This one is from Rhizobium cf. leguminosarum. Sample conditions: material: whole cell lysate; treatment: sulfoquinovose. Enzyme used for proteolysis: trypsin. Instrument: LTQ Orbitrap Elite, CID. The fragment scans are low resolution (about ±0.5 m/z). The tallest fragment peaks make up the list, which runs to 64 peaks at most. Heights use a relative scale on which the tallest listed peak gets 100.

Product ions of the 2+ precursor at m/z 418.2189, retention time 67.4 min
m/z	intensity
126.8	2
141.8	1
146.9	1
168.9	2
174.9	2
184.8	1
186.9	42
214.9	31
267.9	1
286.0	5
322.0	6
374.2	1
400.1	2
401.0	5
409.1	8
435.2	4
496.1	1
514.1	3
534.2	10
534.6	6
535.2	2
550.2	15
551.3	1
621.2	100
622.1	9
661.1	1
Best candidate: DVADLFR (confident)
PTMs: none
Intensity explained: 88%
Bond coverage: 5 of 6
Labelled peaks:
126.8	2	?
141.8	1	?
146.9	1	?
168.9	2	?
174.9	2	y1
184.8	1	?
186.9	42	a2
214.9	31	b2
267.9	1	?
286.0	5	b3
322.0	6	y2
374.2	1	?
400.1	2	?
401.0	5	b4
409.1	8	precursor-H2O++
435.2	4	y3
496.1	1	b5-H2O
514.1	3	b5
534.2	10	?
534.6	6	?
535.2	2	?
550.2	15	y4
551.3	1	y4 isotope
621.2	100	y5
622.1	9	y5 isotope
661.1	1	b6